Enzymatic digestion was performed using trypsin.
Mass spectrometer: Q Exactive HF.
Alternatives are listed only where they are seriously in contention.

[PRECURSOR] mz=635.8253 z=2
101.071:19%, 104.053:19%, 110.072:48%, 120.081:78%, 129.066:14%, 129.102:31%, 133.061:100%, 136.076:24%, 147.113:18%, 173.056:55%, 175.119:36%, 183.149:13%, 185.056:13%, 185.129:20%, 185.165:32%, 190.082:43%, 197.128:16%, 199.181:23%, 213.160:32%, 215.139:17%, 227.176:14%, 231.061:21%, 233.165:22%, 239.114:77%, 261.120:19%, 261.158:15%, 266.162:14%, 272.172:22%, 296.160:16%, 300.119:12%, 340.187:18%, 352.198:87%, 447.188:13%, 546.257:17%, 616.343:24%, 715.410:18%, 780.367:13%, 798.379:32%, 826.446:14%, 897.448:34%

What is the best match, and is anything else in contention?
THIPDSFVIAGN
ID confidence: secure

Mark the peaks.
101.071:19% [int AG-CO], 104.053:19% [?], 110.072:48% [imm. H], 120.081:78% [imm. F], 129.066:14% [int AG], 129.102:31% [?], 133.061:100% [y1], 136.076:24% [?], 147.113:18% [?], 173.056:55% [y2-NH3], 175.119:36% [?], 183.149:13% [?], 185.056:13% [?], 185.129:20% [int IA], 185.165:32% [int VI-CO], 190.082:43% [y2], 197.128:16% [?], 199.181:23% [?], 213.160:32% [int VI], 215.139:17% [?], 227.176:14% [?], 231.061:21% [?], 233.165:22% [?], 239.114:77% [b2], 261.120:19% [y3], 261.158:15% [?], 266.162:14% [?], 272.172:22% [?], 296.160:16% [?], 300.119:12% [int PDS], 340.187:18% [?], 352.198:87% [b3], 447.188:13% [int PDSF], 546.257:17% [int PDSFV], 616.343:24% [?], 715.410:18% [?], 780.367:13% [b7-H2O], 798.379:32% [b7], 826.446:14% [?], 897.448:34% [b8]

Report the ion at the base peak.
The ion observed at m/z 133.061 is y1. It represents the last residue (N), charge 1+.

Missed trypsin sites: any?
Zero.

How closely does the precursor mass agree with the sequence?
By calculation the m/z is 635.8250, which means an error of +0.5 ppm.